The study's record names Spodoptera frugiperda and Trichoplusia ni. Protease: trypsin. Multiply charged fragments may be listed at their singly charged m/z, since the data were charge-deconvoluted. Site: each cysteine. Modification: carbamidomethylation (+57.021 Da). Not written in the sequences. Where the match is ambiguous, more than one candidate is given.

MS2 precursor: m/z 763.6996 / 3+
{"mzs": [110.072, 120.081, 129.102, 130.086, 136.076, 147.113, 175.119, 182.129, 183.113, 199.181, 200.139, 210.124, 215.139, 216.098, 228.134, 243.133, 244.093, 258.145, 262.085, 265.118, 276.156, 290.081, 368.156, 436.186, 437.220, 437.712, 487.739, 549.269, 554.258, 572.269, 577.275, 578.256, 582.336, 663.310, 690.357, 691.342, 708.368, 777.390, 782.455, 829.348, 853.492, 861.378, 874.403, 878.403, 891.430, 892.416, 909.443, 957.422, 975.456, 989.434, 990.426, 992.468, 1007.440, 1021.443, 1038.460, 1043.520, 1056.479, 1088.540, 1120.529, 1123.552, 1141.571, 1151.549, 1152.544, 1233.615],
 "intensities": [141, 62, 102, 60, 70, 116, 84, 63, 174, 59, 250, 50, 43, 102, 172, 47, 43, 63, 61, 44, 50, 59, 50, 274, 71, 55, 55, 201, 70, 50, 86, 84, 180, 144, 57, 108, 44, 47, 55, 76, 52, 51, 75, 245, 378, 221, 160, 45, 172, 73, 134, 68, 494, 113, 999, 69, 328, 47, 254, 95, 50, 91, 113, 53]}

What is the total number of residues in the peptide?
19 residues long.

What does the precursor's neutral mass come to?
Mass (neutral) 2288.077 Da, computed as (m/z − 1.00728) × 3.

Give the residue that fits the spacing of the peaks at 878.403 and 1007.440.
The residue mass of glutamate (E) is 129.043, which matches the gap of 129.037.

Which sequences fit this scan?
QVTEHLSNM[Oxidation]LIENTNLCEK - almost certain, 99%

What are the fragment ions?
147.113 [y1], 276.156 [y2], 436.186 [y3], 549.269 [y4], 663.310 [y5], 878.403 [y7], 1007.440 [y8], 1120.529 [y9], 1233.615 [y10], 228.134 [b2], 708.368 [b6], 909.443 [b8], 1056.479 [b9], 129.102 [y1-H2O], 130.086 [y1-NH3], 258.145 [y2-H2O], 861.378 [y7-NH3], 989.434 [y8-H2O], 990.426 [y8-NH3], 210.124 [b2-H2O], 577.275 [b5-H2O], 578.256 [b5-NH3], 690.357 [b6-H2O], 691.342 [b6-NH3], 777.390 [b7-H2O], 891.430 [b8-H2O], 892.416 [b8-NH3], 1038.460 [b9-H2O], 1151.549 [b10-H2O], 1152.544 [b10-NH3], 200.139 [a2], 215.139 [IE-CO internal], 216.098 [NT internal], 243.133 [IE internal], 244.093 [EN internal], 262.085 [NM[Oxidation] internal], 290.081 [CE internal], 368.156 [TEH internal], 110.072 [imm(H)]